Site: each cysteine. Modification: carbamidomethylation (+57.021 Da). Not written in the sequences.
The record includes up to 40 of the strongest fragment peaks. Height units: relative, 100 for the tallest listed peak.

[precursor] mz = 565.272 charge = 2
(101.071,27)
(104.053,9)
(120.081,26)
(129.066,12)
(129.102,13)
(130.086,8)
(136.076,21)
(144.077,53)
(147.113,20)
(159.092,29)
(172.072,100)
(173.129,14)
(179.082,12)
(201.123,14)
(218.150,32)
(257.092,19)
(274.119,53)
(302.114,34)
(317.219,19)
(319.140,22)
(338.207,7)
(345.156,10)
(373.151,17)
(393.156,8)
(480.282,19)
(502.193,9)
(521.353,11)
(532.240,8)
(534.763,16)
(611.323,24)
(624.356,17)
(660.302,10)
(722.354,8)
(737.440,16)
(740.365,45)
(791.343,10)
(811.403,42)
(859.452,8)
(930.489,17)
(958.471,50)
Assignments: imm Q at 101.071 | imm M at 104.053 | imm F at 120.081 | y1-H2O at 129.102 | y1-NH3 at 130.086 | imm Y at 136.076 | a1 at 144.077 | y1 at 147.113 | b1 at 172.072 | y2-NH3 at 201.123 | y2 at 218.150 | b2-NH3 at 302.114 | y3 at 317.219 | b2 at 319.140 | b3-NH3 at 373.151 | y4 at 480.282 | b4-NH3 at 502.193 | y5 at 611.323 | y6-H2O at 722.354 | y6 at 740.365 | y7 at 811.403 | y8 at 958.471
Match: [Carbamyl]-QFAEMYVAK
Conf.: 0.99
Lower-ranked matches: none in contention
Modified residues: carbamylation on the N-terminus | Chemical formula: C51H76N12O15S | Calculated monoisotopic mass: 1128.5274 Da | Bond coverage: 8 of 8 | Organism: Homo sapiens | Precursor neutral mass: 1128.529 Da | Stretches of unproven order: none

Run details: The material is from Homo sapiens. Experimental condition: material: cells; strain: 143B.TK- and its rho0 derivative (mixed); method: SILAC labelling, Q Exactive; silac mix: rho0 cells versus parental 143B.TK- cells. Proteolytic enzyme: trypsin. Acquired with HCD fragmentation.